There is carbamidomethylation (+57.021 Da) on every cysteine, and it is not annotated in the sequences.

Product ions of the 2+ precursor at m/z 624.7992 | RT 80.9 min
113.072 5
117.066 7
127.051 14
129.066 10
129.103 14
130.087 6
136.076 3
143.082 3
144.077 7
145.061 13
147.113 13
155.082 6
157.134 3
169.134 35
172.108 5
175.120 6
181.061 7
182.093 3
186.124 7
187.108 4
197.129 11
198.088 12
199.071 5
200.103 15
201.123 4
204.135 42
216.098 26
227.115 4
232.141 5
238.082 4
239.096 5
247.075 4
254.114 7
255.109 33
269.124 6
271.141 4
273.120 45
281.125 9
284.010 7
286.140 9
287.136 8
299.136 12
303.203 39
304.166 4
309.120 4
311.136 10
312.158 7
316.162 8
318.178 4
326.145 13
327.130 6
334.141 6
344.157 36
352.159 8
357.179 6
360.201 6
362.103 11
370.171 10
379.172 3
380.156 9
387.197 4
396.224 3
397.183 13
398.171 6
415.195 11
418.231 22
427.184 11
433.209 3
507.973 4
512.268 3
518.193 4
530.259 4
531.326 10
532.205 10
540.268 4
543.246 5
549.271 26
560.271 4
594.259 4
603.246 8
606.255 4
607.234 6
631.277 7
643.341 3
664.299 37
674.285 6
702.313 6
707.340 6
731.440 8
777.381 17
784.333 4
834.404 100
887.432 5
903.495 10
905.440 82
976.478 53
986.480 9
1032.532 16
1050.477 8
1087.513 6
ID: GSQAAGLDMDVGK [almost certain]
Modifications: none; Elemental formula: C50H85N15O20S; Explained intensity: 67%; Bonds covered: 11 of 12; Taxon: Homo sapiens
Fragment matches: 117.066 = a2, 127.051 = b2-H2O, 129.066 = internal AG, 129.103 = y1-H2O, 130.087 = y1-NH3, 143.082 = internal AA, 145.061 = b2, 147.113 = y1, 172.108 = internal QA-CO, 186.124 = y2-H2O, 187.108 = y2-NH3, 198.088 = internal SQ-H2O, 200.103 = internal QA, 204.135 = y2, 216.098 = internal SQ, 247.075 = internal DM, 255.109 = b3-H2O, 269.124 = internal SQA-H2O, 271.141 = internal QAA, 273.120 = b3, 286.140 = internal GLD, 287.136 = internal SQA, 303.203 = y3, 316.162 = a4, 326.145 = b4-H2O, 327.130 = b4-NH3, 344.157 = b4, 357.179 = internal AGLD, 362.103 = internal DMD, 387.197 = a5, 397.183 = b5-H2O, 398.171 = b5-NH3, 415.195 = b5, 418.231 = y4, 549.271 = y5, 664.299 = y6, 777.381 = y7, 834.404 = y8, 887.432 = y9-H2O, 905.440 = y9, 976.478 = y10, 1087.513 = y11-NH3

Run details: The analysed material came from Homo sapiens. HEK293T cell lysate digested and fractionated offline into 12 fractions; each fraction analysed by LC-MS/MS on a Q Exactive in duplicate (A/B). Sample details: strain: HEK293T; material: cells; method: Q Exactive, data-dependent MS/MS. The peptide ions were fragmented by HCD.